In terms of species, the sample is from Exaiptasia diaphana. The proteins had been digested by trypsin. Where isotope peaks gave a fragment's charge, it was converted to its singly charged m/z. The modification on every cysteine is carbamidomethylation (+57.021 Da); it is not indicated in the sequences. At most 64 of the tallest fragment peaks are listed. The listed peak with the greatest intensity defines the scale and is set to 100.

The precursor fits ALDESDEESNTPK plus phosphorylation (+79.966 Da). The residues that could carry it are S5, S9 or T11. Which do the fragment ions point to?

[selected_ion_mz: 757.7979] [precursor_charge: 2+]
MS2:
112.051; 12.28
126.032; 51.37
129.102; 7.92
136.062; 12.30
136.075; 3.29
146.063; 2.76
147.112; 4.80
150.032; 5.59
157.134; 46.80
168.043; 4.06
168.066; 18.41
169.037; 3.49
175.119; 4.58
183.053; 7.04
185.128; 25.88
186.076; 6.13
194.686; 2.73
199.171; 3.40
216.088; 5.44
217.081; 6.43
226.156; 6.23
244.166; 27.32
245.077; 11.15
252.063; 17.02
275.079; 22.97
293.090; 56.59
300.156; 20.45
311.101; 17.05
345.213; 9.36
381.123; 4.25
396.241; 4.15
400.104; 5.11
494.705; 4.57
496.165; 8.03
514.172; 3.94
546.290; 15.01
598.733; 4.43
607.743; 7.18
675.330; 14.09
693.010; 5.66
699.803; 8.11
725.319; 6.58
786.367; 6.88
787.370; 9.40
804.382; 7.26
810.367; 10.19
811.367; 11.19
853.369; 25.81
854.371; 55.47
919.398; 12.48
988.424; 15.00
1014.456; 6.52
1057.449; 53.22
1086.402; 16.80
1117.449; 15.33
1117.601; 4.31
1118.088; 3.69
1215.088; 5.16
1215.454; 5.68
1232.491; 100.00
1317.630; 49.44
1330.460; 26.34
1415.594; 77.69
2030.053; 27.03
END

y5 at 546.290, y6 at 675.330 and y8 at 919.398 can be explained by S5 but not by S9. The observation of y5 at 546.290, y6 at 675.330 and y8 at 919.398 is consistent with S5 and inconsistent with T11. S5 is the site: ALDES[Phospho]DEESNTPK.

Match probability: 99%
Annotated peaks:
ion	m/z
y1 +K	147.112
y2 +P	244.166
y3 +T	345.213
y5 +SN	546.290
y6 +E	675.330
y7 +E	804.382
y8 +D	919.398
y9 +S[Phospho]	1086.402
y10 +E	1215.454
y11 +D	1330.460
b2 +AL	185.128
b3 +D	300.156
y1-H2O	129.102
y2-H2O	226.156
y7-H2O	786.367
y9-H3PO4	988.424
y10-H3PO4	1117.449
y11-H3PO4	1232.491
a2	157.134